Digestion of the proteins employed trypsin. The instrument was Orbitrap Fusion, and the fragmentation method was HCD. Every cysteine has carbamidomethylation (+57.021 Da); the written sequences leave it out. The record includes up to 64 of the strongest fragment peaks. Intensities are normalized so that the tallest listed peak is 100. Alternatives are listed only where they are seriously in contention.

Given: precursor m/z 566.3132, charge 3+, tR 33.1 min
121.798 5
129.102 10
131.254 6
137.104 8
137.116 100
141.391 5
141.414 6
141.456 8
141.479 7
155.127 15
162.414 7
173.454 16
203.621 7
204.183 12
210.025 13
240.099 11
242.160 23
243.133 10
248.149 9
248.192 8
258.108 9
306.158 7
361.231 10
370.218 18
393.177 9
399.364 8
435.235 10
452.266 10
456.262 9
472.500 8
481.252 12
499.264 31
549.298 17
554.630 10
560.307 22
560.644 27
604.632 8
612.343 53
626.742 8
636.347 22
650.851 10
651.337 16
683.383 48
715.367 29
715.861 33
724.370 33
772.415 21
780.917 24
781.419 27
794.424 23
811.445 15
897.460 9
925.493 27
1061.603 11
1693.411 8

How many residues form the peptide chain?
A total of 14 residues.

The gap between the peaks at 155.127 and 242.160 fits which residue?
It works out to 87.033, which fits serine (S) (residue mass 87.032).

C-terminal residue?
Lysine, symbol K.

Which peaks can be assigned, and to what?
155.127 [y1+], 242.160 [y2+], 370.218 [y3+], 499.264 [y4+], 612.343 [y5+], 683.383 [y6+], 811.445 [y7+], 925.493 [y8+], 1061.603 [y9+], 724.370 [y12++], 780.917 [y13++], 636.347 [b5+], 137.116 [y1-H2O+], 481.252 [y4-H2O+], 794.424 [y7-NH3+], 650.851 [y11-H2O++], 651.337 [y11-NH3++], 715.367 [y12-H2O++], 715.861 [y12-NH3++], 772.415 [y13-NH3++], 361.231 [b3-H2O+], 435.235 [b7-NH3++], 560.307 [prec-H2O+++], 560.644 [prec-NH3+++], 240.099 [internal EQ-H2O], 243.133 [internal IE], 258.108 [internal EQ], 781.419 [y13++ M+1]

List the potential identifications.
{"K[+8.0142]IEQEK[+8.0142]NQALEQSK[+8.0142]": "firm"}

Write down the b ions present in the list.
b5.

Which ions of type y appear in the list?
y1, y2, y3, y4, y5, y6, y7, y8, y9, y12 and y13.

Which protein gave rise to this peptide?
CWF19-like protein 2 (CWF19L2, Q2TBE0), residues 179 to 192.

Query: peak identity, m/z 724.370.
The peak at m/z 724.370 is assigned to y12++, which represents the last 12 residues (EQEKNQALEQSK), charge 2+.